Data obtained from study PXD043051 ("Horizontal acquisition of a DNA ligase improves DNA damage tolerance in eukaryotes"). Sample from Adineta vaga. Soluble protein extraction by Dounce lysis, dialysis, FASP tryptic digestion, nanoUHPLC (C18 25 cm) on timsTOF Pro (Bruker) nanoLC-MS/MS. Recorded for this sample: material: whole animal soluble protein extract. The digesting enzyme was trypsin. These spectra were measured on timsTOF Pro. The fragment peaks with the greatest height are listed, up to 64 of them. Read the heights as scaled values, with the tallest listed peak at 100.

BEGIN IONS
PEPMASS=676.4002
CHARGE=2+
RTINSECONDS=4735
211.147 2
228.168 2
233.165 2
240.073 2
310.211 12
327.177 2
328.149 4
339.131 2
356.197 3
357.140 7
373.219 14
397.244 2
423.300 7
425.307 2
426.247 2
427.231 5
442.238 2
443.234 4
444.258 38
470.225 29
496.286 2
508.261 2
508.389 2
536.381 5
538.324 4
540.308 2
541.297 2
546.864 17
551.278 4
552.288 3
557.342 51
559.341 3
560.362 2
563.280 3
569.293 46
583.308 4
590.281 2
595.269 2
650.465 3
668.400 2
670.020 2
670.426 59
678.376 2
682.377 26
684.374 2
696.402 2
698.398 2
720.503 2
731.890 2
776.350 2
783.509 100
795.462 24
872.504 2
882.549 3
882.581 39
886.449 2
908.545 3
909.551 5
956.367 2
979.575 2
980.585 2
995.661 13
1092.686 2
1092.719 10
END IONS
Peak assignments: 373.22 y3, 444.26 y4, 557.34 y5, 670.43 y6, 783.51 y7, 882.58 y8, 995.66 y9, 1092.72 y10, 546.86 y10^2, 357.14 b4, 470.23 b5, 569.29 b6, 682.38 b7, 795.46 b8, 908.55 b9, 979.58 b10, 356.20 y3-NH3, 426.25 y4-H2O, 427.23 y4-NH3, 339.13 b4-H2O, 551.28 b6-H2O, 541.30 a6, 310.21 internal PLV, 423.30 internal PLVL, 536.38 internal PLVLI, 980.59 b10 13C
Peptide call: SGDPLVLILAPTR
Posterior probability: 99%
PTMs: none; Formula: C61H106N16O18; Theoretical neutral mass: 1350.7871 Da; Precursor error: -0.9 ppm; Explained intensity: 86%; Backbone bonds with an ion: 8 of 12; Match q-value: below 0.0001; Order not shown by the fragments: S1-D3, P11-R13